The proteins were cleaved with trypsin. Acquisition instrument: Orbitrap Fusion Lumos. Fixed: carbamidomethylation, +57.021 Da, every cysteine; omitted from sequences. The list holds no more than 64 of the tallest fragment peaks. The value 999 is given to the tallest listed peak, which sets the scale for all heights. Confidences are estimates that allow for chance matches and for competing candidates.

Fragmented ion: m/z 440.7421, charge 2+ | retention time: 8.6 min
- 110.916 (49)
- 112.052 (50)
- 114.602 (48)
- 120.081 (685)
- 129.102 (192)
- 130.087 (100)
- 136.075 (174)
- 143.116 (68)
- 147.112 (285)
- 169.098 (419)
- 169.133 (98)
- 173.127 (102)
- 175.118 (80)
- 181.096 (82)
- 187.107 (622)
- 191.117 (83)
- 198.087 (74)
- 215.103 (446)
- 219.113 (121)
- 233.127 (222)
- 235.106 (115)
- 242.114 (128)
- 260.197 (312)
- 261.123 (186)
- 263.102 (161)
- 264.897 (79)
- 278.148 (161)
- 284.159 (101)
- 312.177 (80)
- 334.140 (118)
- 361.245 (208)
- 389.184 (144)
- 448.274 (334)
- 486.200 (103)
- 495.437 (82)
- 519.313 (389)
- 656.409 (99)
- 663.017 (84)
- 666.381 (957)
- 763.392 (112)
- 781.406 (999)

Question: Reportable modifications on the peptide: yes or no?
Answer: None to report.

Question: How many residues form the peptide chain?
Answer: It has 8 residues.

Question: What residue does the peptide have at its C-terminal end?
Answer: Lysine, symbol K.

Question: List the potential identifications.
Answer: VDFASTLK
Reliability: 0.99

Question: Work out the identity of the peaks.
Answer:
120.081 F immonium
129.102 y1-H2O
130.087 y1-NH3
147.112 y1
187.107 a2
191.117 int. FA-CO
215.103 b2
219.113 int. FA
235.106 int. DF-CO
260.197 y2
263.102 int. DF
334.140 int. DFA
361.245 y3
448.274 y4
519.313 y5
666.381 y6
763.392 y7-H2O
781.406 y7

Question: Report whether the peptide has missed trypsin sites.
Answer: It has none.